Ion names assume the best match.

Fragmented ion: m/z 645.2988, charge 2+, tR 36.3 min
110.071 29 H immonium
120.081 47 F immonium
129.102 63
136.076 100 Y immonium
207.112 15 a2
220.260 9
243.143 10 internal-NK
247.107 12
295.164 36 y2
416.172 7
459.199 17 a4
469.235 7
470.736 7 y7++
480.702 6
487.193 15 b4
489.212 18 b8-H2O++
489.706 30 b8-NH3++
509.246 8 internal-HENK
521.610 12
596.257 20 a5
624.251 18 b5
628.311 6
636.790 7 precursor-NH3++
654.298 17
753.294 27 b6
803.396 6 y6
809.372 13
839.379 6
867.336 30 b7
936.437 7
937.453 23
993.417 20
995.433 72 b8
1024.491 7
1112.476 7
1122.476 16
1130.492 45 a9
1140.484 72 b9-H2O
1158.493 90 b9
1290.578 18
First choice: FSDHHENKYL, 0.99
Mods: none
Precursor mass error: -0.5 ppm
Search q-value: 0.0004
Protein match: Short transient receptor potential channel 4-associated protein (TRPC4AP, Q8TEL6)
Position in protein: 465-474
Protein's organism: Homo sapiens
Measured neutral mass: 1288.583 Da
Order not fixed by the main ion series: F1-D3

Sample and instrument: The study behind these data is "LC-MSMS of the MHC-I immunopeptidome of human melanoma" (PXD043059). Material from Homo sapiens was analysed. Experimental condition: extract: MHC class I immunoprecipitated peptides. The peptides were measured without protease digestion. Note that the instrument was orbitrap.